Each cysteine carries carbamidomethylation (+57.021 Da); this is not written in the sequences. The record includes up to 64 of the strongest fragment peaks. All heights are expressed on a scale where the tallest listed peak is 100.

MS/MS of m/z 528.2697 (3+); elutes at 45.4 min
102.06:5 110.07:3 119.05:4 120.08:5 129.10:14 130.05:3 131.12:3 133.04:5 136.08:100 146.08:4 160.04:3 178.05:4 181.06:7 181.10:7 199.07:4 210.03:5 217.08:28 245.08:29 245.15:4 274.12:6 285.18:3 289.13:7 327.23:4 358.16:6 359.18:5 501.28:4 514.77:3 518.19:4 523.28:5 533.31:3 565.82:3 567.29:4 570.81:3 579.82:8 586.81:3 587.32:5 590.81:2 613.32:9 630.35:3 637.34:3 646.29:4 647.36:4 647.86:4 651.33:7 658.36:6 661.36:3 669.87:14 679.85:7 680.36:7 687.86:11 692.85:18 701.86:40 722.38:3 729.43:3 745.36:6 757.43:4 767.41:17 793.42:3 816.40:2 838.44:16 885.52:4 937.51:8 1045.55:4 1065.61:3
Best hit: DELCKVASLRETY-[-0.9840] - 99%
Modifications: amidation on the C-terminus
Molecular formula: C67H111N19O23S
Matched intensity: 68%
Backbone bonds with an ion: 10 of 12
Neutral mass: 1581.787 Da
Order not shown by the fragments: D1-E2, S8-L9
Peak assignments: 136.08 immonium Y; 701.86 b12++; 245.08 b2+; 217.08 a2+; 692.85 b12-H2O++; 767.41 y6+; 838.44 y7+; 669.87 y11++; 613.32 y10++; 937.51 y8+; 181.10 y1+; 651.33 b11++; 289.13 internal-CK; 745.36 b6+; 274.12 internal-LC; 358.16 b3+; 102.06 immonium E; 133.04 immonium C(cam); 567.29 y4+; 518.19 b4+; 501.28 internal-LCKV; 646.29 b5+; 1065.61 y9+; 533.31 y9++; 661.36 y11-NH3++; 586.81 b10++; 816.40 b7+

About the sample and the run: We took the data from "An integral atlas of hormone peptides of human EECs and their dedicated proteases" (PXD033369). The sample was sourced from Homo sapiens. Protease: none. The peptides were measured on Orbitrap Exploris 480.